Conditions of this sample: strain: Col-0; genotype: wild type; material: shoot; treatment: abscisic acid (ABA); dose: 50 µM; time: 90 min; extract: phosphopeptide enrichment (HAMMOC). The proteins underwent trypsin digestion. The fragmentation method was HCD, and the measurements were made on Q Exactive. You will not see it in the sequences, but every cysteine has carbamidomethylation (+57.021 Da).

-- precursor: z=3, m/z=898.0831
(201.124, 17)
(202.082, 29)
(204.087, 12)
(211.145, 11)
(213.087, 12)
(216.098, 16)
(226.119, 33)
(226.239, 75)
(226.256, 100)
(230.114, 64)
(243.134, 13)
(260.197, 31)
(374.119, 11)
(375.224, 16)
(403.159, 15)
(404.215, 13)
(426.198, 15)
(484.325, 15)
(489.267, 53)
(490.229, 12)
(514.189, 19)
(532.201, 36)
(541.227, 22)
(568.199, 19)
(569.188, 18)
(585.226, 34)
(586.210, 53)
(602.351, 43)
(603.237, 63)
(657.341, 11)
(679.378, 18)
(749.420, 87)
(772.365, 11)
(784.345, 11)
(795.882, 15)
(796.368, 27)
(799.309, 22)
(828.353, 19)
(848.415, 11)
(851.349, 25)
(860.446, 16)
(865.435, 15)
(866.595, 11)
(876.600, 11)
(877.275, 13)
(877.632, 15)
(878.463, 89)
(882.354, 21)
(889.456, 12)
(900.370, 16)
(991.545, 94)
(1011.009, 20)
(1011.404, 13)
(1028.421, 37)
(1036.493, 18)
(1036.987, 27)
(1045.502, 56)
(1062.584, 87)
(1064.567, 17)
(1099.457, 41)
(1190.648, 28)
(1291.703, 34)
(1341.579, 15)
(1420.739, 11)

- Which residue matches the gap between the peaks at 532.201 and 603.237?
  The two peaks differ by 71.036; this matches alanine (A), residue mass 71.037.

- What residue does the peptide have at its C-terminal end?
  Lysine, written K.

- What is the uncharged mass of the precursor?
  Neutral mass = 3 × (m/z − 1.00728) = 2691.227 Da.

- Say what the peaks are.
  260.197: y2, 375.224: y3, 489.267: y4, 602.351: y5, 749.420: y6, 878.463: y7, 991.545: y8, 1062.584: y9, 1190.648: y10, 1420.739: y12, 1045.502: y18^2+, 202.082: b2, 403.159: b4, 532.201: b5, 603.237: b6, 828.353: b8, 1028.421: b10, 860.446: y7-H2O, 1036.493: y18-H2O^2+, 1036.987: y18-NH3^2+, 514.189: b5-H2O, 585.226: b6-H2O, 586.210: b6-NH3, 882.354: b9-NH3, 1011.404: b10-NH3, 226.119: internal PQ, 230.114: internal TQ, 243.134: internal LE, 374.119: internal EDE, 426.198: internal EAPQ, 490.229: internal FLND, 541.227: internal PQAED

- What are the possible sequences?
  NSNSEAPQAEDEETQALEFLNDIK (99%)

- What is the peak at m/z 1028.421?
  m/z 1028.421 = b10; the first 10 residues (NSNSEAPQAE), charge 1+.